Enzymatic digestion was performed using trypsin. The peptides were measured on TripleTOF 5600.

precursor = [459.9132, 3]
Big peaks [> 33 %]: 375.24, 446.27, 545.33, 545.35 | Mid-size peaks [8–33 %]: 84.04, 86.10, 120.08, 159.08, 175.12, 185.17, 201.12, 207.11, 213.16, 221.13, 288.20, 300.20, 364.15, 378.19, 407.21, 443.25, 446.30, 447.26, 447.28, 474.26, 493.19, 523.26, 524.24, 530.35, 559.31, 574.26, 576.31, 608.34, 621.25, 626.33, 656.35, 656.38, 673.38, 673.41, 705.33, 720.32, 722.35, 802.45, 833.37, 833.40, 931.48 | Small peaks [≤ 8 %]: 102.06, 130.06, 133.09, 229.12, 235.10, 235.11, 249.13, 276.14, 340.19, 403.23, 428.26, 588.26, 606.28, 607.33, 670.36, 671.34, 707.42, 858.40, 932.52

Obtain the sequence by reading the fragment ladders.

At charge 3+, a precursor m/z of 459.9132 gives a neutral mass of 1376.718 Da.

Stepping through the y ions from the C-terminus, beginning from water plus a proton (19.018):
y1 175.12: +156.10 = R
y2 288.20: +113.08 = L/I
y3 375.24: +87.04 = S
y4 446.27: +71.03 = A
y5 545.35: +99.08 = V
y6 673.41: +128.06 = Q
y7 802.45: +129.04 = E
y8 931.48: +129.03 = E
Whole peptide (MH+) minus the last y ion: 446.25 = an unread stretch

In the b series, reading runs from the N-terminus and begins at a proton (1.007):
b2 213.16: +212.15 = a mass that would fit L/I + V
b3 300.20: +87.04 = S
b4 447.26: +147.06 = F
b5 576.31: +129.05 = E
b7 833.40: +257.09 = a mass that would fit C(+57.02) + P, or E + Q

Result: [212.15]SFEEQVASLR, incomplete where a mass is shown. Each L may be isoleucine.

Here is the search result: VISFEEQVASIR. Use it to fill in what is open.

212.15 = VI (calculated 212.152)
Peptide mass: 1376.730 Da (calculated).

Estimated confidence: 0.99
What each peak is: y1 = 175.12, y2 = 288.20, y3 = 375.24, y4 = 446.27, y5 = 545.35, y6 = 673.41, y7 = 802.45, y8 = 931.48, b2 = 213.16, b3 = 300.20, b4 = 447.26, b5 = 576.31, b7 = 833.40, y4-H2O = 428.26, y6-NH3 = 656.38, a2 = 185.17, imm(E-H2O) = 84.04, imm(L/I) = 86.10, imm(F) = 120.08